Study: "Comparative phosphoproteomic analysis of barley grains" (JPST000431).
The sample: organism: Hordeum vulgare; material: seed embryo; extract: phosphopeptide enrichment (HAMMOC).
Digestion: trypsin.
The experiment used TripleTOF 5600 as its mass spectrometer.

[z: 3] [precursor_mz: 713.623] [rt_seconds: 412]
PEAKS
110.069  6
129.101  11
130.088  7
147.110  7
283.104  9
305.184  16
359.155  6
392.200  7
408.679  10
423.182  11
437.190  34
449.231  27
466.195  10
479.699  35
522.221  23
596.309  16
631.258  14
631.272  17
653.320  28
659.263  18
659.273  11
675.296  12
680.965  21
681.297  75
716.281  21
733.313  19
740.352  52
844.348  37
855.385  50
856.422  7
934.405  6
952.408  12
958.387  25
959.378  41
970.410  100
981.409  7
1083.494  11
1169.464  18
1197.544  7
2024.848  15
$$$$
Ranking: {"[-17.0265]-QFS[+79.9663]HGHGQNIDDSGFGSGTK": "secure"}
Theoretical neutral mass: 2137.8491 Da
Assigned peaks: 110.069 immonium H, 129.101 y1-H2O, 130.088 y1-NH3, 305.184 y3, 437.190 int HGQN, 449.231 y5, 479.699 b9-H3PO4++, 596.309 y6, 653.320 y7, 659.273 b6-H3PO4, 680.965 prec-H3PO4+++, 716.281 b7-H3PO4, 740.352 y8, 844.348 b8-H3PO4, 855.385 y9, 952.408 y10-H2O, 958.387 b9-H3PO4, 970.410 y10, 1083.494 y11, 1169.464 b10, 1197.544 y12